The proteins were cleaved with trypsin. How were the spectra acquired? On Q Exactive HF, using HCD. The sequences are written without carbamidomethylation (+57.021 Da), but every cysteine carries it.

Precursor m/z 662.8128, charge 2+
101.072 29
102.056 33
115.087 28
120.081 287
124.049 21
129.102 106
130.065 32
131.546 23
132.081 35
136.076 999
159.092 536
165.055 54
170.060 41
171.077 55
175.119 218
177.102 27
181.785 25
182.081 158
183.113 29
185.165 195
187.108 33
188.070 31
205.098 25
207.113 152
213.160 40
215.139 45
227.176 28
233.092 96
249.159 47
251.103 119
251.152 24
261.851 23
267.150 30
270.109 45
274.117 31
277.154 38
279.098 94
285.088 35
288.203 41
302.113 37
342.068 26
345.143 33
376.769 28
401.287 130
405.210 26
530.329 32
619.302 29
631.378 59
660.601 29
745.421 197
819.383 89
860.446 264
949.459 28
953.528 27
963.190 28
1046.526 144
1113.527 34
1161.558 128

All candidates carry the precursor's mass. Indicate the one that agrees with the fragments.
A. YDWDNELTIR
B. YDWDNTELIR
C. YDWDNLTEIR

It is B, YDWDNTELIR.

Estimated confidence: almost certain, 99%
Assignments: immonium Y at 136.076 | immonium W at 159.092 | y7 at 860.446 | y1 at 175.119 | y6 at 745.421 | y8 at 1046.526 | y3 at 401.287 | y9 at 1161.558 | a2 at 251.103 | b2 at 279.098 | y5 at 631.378 | y2 at 288.203 | int. DW at 302.113 | int. NTE at 345.143 | immonium E at 102.056 | y4 at 530.329 | int. DW-CO at 274.117 | int. LI at 227.176